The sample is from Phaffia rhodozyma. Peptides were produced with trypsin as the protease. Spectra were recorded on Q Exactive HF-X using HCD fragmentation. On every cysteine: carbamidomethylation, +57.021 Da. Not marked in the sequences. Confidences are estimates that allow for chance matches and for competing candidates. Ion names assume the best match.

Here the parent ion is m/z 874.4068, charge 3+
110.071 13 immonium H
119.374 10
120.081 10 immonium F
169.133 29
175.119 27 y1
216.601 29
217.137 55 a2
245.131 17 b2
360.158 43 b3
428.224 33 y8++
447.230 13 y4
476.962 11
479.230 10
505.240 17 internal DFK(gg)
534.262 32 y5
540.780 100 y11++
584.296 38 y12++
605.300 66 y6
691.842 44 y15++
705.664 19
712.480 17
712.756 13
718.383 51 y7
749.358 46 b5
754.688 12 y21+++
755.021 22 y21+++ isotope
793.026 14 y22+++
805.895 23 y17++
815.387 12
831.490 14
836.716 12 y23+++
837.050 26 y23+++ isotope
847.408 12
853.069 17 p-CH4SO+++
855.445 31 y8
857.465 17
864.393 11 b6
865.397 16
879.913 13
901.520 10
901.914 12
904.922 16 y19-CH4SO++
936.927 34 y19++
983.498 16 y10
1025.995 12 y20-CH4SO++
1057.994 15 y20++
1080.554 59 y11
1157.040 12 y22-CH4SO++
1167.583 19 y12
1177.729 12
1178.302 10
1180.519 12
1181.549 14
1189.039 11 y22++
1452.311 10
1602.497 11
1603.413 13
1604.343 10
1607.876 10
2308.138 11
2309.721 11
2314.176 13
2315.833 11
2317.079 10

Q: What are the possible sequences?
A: IMDFK(gg)DM(ox)LDGSASPGAHLASGQSR, probability 99%